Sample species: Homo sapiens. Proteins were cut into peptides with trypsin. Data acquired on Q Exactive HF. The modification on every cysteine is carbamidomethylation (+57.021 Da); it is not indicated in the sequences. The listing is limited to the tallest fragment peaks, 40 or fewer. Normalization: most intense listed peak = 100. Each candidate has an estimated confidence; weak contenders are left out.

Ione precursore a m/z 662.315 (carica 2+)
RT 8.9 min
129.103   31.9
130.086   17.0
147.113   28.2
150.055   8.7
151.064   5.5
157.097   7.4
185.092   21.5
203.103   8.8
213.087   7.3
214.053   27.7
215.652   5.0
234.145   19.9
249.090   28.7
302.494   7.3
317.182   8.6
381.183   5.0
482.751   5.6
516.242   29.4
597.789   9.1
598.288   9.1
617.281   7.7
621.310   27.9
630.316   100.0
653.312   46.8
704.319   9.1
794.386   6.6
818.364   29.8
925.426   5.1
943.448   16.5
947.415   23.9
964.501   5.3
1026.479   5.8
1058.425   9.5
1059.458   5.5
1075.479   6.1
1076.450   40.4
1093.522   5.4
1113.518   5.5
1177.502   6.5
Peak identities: y1 = 147.113, y2 = 234.145, y3 = 381.183, y6 = 794.386, y8 = 964.501, y8++ = 482.751, y9 = 1093.522, y10++ = 597.789, b8 = 943.448, b10 = 1177.502, y1-H2O = 129.103, y1-NH3 = 130.086, y3-CH4SO = 317.182, b2-H2O = 213.087, b8-H2O = 925.426, b10-CH4SO = 1113.518, a2 = 203.103, precursor-CH4SO++ = 630.316, precursor-H2O++ = 653.312, y10++ iso1 = 598.288
What it could be:
* ETEGLRQEM[Oxidation]SK, probability 0.99
Modifications: oxidation on M9
Formula: C52H90N16O22S
Matched intensity: 53%
Source protein: Apolipoprotein A-I (APOA1, P02647)
Location: 102-112
Organism: Homo sapiens
Likely interfering peptide: TM[Oxidation]QENSTPRED, charge 2, m/z 662.28; its peaks: b2 = 249.090, y4 = 516.242, y6 = 704.319, y7 = 818.364, y8 = 947.415